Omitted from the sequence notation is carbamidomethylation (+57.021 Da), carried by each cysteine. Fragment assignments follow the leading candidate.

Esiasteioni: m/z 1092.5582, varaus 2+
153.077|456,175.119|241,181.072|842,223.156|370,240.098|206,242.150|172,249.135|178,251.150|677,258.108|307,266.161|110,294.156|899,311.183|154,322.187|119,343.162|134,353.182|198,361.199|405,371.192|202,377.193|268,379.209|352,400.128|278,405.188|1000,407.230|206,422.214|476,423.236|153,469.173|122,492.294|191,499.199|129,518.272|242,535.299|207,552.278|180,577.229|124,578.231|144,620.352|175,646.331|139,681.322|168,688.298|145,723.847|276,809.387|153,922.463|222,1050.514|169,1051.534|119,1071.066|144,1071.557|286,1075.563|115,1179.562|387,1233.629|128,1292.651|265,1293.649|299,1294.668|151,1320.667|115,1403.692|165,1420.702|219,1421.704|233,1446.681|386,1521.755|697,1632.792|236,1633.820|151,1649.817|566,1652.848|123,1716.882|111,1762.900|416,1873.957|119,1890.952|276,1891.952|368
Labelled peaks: 175.12 is y1 +R | 322.19 is y2 +F | 423.24 is y3 +T | 552.28 is y4 +E | 681.32 is y5 +E | 809.39 is y6 +Q | 922.46 is y7 +L | 1050.51 is y8 +Q | 1179.56 is y9 +E | 1292.65 is y10 +L | 1420.70 is y11 +Q | 1521.76 is y12 +T | 1649.82 is y13 +Q | 1762.90 is y14 +L | 1890.95 is y15 +Q | 181.07 is b1 +[Carbamyl]-H | 294.16 is b2 +L | 422.21 is b3 +Q | 535.30 is b4 +L | 1403.69 is y11-NH3 | 1632.79 is y13-NH3 | 405.19 is b3-NH3 | 518.27 is b4-NH3 | 646.33 is b5-NH3 | 153.08 is a1 | 266.16 is a2 | 240.10 is EQ-H2O internal | 242.15 is LQ internal | 258.11 is EQ internal | 353.18 is QLE-H2O internal | 371.19 is QLE internal | 1293.65 is y10 isotope | 1421.70 is y11 isotope | 1891.95 is y15 isotope
Proposed sequence: [Carbamyl]-HLQLQTQLEQLQEETFR
Estimated probability: 0.99
Precursor error: +2.2 ppm
Matched intensity: 64%
Bonds covered: 16 of 16
Neutral mass: 2183.102 Da
Order not shown by the fragments: none

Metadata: Sampled organism(s): Homo sapiens. The sample: clinical group: histologically normal; time: adult; material: monocytes; extract: basic reversed-phase peptide fractionation; method: basic reversed-phase fractionation, LTQ Orbitrap Elite; fraction: 14. Protease for the digest: trypsin. The fragmentation method was HCD.